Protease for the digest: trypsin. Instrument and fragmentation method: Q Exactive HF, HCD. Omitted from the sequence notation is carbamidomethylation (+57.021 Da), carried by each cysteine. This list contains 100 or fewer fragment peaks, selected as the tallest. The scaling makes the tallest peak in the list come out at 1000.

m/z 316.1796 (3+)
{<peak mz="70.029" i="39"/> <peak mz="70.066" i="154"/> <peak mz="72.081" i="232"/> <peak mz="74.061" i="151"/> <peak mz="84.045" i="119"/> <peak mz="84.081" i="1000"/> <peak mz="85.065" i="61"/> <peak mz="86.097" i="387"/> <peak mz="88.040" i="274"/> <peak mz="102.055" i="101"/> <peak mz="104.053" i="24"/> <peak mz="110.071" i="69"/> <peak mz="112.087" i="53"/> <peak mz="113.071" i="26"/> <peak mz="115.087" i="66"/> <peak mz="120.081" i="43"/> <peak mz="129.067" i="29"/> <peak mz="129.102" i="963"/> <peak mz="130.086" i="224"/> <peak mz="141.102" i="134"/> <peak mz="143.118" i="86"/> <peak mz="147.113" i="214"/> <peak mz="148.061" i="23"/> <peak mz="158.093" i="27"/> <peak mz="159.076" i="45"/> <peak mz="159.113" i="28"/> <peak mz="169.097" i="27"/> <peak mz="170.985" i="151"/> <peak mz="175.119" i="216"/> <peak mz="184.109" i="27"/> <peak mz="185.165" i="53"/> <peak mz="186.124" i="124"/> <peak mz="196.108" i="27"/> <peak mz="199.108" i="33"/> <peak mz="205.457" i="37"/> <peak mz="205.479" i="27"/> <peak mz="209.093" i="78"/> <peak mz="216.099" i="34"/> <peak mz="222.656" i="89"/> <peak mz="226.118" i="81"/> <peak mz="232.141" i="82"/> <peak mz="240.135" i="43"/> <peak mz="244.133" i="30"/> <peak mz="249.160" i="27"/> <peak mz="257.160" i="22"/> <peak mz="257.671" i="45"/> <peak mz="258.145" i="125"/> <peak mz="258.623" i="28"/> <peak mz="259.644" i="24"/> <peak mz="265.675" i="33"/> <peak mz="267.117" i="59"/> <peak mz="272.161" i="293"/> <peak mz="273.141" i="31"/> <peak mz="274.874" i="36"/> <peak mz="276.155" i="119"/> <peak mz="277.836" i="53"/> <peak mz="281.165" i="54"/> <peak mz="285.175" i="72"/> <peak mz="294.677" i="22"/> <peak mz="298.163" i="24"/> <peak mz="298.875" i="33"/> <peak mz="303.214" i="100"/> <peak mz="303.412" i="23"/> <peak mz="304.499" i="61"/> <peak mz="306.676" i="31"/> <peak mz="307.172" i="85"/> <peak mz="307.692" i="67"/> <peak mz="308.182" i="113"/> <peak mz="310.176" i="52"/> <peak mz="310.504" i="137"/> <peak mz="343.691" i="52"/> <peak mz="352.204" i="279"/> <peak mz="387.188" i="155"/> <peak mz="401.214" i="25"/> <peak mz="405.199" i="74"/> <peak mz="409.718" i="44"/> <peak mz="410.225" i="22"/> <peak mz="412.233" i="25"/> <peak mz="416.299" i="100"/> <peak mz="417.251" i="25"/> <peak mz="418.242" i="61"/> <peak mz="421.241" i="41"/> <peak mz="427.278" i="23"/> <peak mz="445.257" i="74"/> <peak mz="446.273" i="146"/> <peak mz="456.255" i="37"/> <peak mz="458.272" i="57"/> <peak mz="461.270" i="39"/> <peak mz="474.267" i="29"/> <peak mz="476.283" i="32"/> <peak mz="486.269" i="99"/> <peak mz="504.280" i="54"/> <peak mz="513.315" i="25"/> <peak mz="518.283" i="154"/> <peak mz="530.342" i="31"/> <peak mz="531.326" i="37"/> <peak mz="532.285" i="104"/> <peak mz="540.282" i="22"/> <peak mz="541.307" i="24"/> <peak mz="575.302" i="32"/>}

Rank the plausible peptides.
DKGKLEEK
Estimated confidence: 0.95

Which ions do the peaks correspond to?
74.061: y1++
84.045: imm E-H2O
84.081: imm K-NH3
86.097: imm L/I
88.040: a1
102.055: imm E
129.102: y1-H2O
130.086: y1-NH3
147.113: y1
226.118: b2-H2O
244.133: b2
258.145: y2-H2O
259.644: y4++
276.155: y2
277.836: y7+++
310.176: precursor-H2O+++
310.504: precursor-NH3+++
343.691: y6-NH3++
352.204: y6++
387.188: y3-H2O
405.199: y3
518.283: y4